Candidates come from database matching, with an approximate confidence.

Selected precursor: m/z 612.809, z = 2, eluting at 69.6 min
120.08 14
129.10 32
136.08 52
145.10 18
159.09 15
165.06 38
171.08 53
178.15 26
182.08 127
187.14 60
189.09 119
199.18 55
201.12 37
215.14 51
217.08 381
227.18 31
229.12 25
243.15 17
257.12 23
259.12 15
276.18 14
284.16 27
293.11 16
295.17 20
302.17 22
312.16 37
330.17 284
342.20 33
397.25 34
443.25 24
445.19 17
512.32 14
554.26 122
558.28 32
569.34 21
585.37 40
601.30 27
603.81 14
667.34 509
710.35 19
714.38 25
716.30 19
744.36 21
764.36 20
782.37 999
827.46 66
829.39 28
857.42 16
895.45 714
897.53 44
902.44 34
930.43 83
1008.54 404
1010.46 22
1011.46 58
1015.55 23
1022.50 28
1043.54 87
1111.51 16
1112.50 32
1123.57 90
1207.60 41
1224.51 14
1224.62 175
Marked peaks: imm. Y (136.08), y1 (182.08), a2 (189.09), int(LL-CO) (199.18), int(DL-CO) (201.12), b2 (217.08), int(LL) (227.18), int(DL) (229.12), y2-H2O (293.11), a3 (302.17), b3-H2O (312.16), b3 (330.17), int(DLL) (342.20), b4 (443.25), y4 (554.26), b5 (558.28), p-H2O++ (603.81), y5 (667.34), y6-H2O (764.36), y6 (782.37), b7 (827.46), y7 (895.45), y8 (1008.54), a9 (1015.55), b9 (1043.54), y9 (1123.57), p (1224.62)
Peptide call: TDLLDIRSEY
Chance of being right: 0.99
Other candidates: none
Modified residues: none
Calculated mass: 1223.6034 Da
Explained intensity: 81%
Bond coverage: 8 of 9
Protein: Annexin A11 (ANXA11, P50995)
Residues: 464-473
Order not shown by the fragments: S8-E9

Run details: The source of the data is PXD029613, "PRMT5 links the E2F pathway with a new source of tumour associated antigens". Sample from Homo sapiens. HLA class I complexes immunoprecipitated with W6/32 antibody, eluted with acetic acid, peptides separated on ProSwift RP-1S into two pooled fractions (even/odd), label-free, Orbitrap Fusion Lumos. The sample: strain: HCT116; material: colon cancer cells. The analysis was done without digesting the sample with a protease. The spectra were recorded on Orbitrap Fusion Lumos.